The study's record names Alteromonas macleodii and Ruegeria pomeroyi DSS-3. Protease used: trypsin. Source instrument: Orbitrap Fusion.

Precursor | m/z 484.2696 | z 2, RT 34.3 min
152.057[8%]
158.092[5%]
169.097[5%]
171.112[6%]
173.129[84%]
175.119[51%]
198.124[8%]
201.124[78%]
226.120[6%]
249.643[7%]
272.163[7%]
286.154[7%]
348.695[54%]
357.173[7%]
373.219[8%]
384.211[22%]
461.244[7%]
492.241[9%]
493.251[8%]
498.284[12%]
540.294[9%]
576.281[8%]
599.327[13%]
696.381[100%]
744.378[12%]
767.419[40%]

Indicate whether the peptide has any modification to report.
Nope.

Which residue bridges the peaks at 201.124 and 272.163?
Gap 71.039: alanine (A), residue mass 71.037.

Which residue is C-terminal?
Arginine (R).

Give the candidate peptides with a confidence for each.
SLAPTHSVR [almost certain]

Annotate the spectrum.
y1 (175.12); y4 (498.28); y4++ (249.64); y5 (599.33); y6 (696.38); y6++ (348.70); y7 (767.42); y7++ (384.21); b2 (201.12); b3 (272.16); y1-NH3 (158.09); a2 (173.13); internal-AP (169.10)

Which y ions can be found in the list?
y1, y4, y5, y6 and y7.

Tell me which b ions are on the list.
b2 and b3.

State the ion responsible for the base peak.
m/z 696.381: y6, the last 6 residues (PTHSVR), charge 1+.

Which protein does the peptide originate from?
Uncharacterized protein (HW564_10985, A0A850LHF8, Ruegeria pomeroyi), residues 183 to 191.